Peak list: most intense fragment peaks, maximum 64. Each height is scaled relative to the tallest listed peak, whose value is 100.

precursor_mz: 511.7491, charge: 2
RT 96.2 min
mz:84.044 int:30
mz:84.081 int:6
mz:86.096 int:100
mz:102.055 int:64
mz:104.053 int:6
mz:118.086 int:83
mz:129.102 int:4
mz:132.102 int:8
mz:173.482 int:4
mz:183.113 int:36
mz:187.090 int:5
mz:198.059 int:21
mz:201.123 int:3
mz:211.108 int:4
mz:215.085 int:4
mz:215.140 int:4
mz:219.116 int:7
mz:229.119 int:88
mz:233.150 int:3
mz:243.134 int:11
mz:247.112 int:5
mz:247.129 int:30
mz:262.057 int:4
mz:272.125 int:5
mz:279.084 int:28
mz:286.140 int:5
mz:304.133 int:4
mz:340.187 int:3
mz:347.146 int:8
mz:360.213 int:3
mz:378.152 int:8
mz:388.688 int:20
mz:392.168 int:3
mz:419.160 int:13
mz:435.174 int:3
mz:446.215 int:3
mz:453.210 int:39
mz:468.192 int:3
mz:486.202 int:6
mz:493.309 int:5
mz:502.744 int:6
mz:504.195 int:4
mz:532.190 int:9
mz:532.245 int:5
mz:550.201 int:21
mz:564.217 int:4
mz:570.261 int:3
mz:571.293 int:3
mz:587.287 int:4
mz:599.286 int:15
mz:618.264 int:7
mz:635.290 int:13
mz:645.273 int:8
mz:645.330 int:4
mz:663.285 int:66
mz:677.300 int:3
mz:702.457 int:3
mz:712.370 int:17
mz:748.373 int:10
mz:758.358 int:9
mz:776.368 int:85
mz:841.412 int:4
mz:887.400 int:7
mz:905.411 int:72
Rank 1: MM(ox)VGDLLEV (confidence 0.50) / M(ox)MVGDLLEV (confidence 0.50)
These differ only in where the modification sits.
Protein: Lysine-specific demethylase 5A (KDM5A, P29375)
Location: 1449-1457
Ion assignments, assuming the first:
118.086: y1
247.129: y2
360.213: y3
279.084: b2
378.152: b3
435.174: b4
550.201: b5
663.285: b6
776.368: b7
905.411: b8
229.119: y2-H2O
215.085: b2-CH4SO
486.202: b5-CH4SO
532.190: b5-H2O
599.286: b6-CH4SO
645.273: b6-H2O
712.370: b7-CH4SO
758.358: b7-H2O
841.412: b8-CH4SO
887.400: b8-H2O
635.290: a6
748.373: a7
502.744: precursor-H2O(2+)
215.140: internal-LE-CO
219.116: internal-M(ox)V-CO
243.134: internal-LE
247.112: internal-M(ox)V
272.125: internal-VGD
286.140: internal-GDL
304.133: internal-M(ox)VG
419.160: internal-M(ox)VGD
84.044: imm E-H2O
86.096: imm L/I
102.055: imm E
104.053: imm M

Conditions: The sample under study is from Homo sapiens. HLA-I complexes from SK-N-MC/HLA-A*02:01 cells were immunoprecipitated (bb7.2 then w6/32) and acid-eluted. Peptides were fractionated on monolithic C18 RP-HPLC into pools, then analysed label-free on an Orbitrap Fusion. Sample conditions: run type: fraction series; strain: SK-N-MC expressing HLA-A*02:01; material: cells; health: Ewing sarcoma; treatment: interferon gamma; dose: 100 IU/mL; time: 24 h; extract: HLA class I peptides (bb7.2 immunoprecipitation); fraction: 4. Undigested sample; no protease applied. Fragmentation was carried out by HCD, with Orbitrap Fusion as the instrument.